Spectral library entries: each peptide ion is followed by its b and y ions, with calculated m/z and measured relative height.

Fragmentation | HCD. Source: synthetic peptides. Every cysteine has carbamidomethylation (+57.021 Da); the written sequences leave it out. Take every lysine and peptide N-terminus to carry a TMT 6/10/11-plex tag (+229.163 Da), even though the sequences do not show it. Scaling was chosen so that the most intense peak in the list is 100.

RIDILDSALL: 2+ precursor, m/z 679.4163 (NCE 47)
132.1019	9	y1
245.1860	8	y2
386.2713	15	b1
420.7789	15	b5^2+
478.2923	100	b6^2+
521.8083	15	b7^2+
557.3269	2	b8^2+
614.3823	43	b3
727.4664	9	b4
840.5505	6	b5
955.5774	29	b6
1042.6094	6	b7

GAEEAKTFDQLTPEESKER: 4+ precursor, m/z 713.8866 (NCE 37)
120.0811	12	imm. F
175.1190	54	y1
287.1917	8	b1
304.1616	4	y2
358.2288	12	b2
374.7294	46	y4^2+
439.2507	46	y5^2+
487.2714	19	b3
522.8081	46	b6^2+
552.2983	46	y7^2+
573.3320	27	b7^2+
602.8222	12	y8^2+
616.3140	19	b4
646.8661	15	b8^2+
659.3642	8	y9^2+
687.3511	8	b5
704.3796	100	b9^2+
723.3935	27	y10^2+
746.4108	8	y15^3+
748.4515	4	y4
768.4089	38	b10^2+
824.9510	15	b11^2+
854.4412	4	y12^2+
875.4748	19	b12^2+
893.4758	15	b18^3+
1103.5895	15	y7

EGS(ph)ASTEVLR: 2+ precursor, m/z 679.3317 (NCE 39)
175.1190	100	y1
288.2030	12	y2
359.2128	28	b1
387.2714	29	y3
416.2343	13	b2
516.3140	5	y4
617.3617	7	y5
654.2697	1	b4
704.3937	5	y6
775.4308	10	y7
971.3920	1	b7

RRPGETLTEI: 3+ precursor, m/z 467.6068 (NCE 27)
132.1019	19	y1
261.1445	1	y2
413.2483	1	b5^2+
463.7721	2	b6^2+
520.3141	10	b7^2+
570.8380	26	b8^2+
635.3593	100	b9^2+

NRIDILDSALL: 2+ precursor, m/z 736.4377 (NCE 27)
132.1019	1	y1
245.1860	12	y2
421.2583	3	b5^2+
477.8003	5	b6^2+
535.3138	68	b7^2+
578.8298	13	b8^2+
614.3484	65	b9^2+
670.8904	100	b10^2+
728.4252	13	b4
744.4502	2	y7
841.5093	1	b5
954.5934	1	b6
1069.6204	1	b7
1227.6895	5	b9